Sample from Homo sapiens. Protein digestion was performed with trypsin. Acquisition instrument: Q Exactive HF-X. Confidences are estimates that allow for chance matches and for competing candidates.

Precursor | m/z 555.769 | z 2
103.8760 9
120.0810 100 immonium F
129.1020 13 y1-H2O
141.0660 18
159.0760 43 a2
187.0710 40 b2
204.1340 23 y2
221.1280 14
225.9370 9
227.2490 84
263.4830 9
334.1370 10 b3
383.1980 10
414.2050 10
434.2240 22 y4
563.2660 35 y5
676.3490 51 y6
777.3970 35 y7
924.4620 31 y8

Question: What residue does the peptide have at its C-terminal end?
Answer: K, lysine.

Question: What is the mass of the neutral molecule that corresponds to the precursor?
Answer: In daltons, 1109.523, from (m/z − 1.00728) × 2.

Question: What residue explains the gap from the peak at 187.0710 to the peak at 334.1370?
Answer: The peaks are 147.0660 apart, matching phenylalanine (F) with residue mass 147.0684.

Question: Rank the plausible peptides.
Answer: GEFTIETEGK
How sure: 0.99
Next best: none in contention

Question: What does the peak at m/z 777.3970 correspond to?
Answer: m/z 777.3970 is identified as y7, representing the last 7 residues (TIETEGK), charge 1+.

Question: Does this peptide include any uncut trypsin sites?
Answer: Zero.

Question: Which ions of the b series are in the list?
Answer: b2 and b3.